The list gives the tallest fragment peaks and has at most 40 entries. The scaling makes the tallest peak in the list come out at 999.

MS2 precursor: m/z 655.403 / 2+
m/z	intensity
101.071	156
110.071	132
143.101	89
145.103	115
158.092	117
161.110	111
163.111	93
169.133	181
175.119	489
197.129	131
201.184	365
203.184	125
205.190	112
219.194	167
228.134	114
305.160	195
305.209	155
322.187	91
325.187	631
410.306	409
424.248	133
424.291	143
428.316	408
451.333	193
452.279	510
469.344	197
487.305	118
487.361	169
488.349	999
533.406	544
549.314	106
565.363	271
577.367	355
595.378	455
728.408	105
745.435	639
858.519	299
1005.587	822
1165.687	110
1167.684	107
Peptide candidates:
1) (+304.21)-FLPVQVFR (prob. 0.99)
Calculated mass: 1308.7861 Da
Explained intensity: 34%
From protein: Exportin-1 (PTTT1_LOCUS33300, A0A8J9X6S1)
Position in protein: 249-256
Protein's organism: Phaeodactylum tricornutum
Residues whose order the peaks leave open: P3-V4, Q5-V6
Annotation: 175.119 -> y1+, 322.187 -> y2+, 549.314 -> y4+, 745.435 -> y6+, 858.519 -> y7+, 452.279 -> b1+, 565.363 -> b2+, 158.092 -> y1-NH3+, 305.160 -> y2-NH3+, 728.408 -> y6-NH3+, 325.187 -> PVQ internal, 101.071 -> imm(Q)

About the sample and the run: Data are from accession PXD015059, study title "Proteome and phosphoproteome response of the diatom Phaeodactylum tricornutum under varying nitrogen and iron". The analysed material came from Phaeodactylum tricornutum. Experimental condition: material: cells. Protease used: trypsin. The mass spectrometer used for acquisition was LTQ Orbitrap Velos.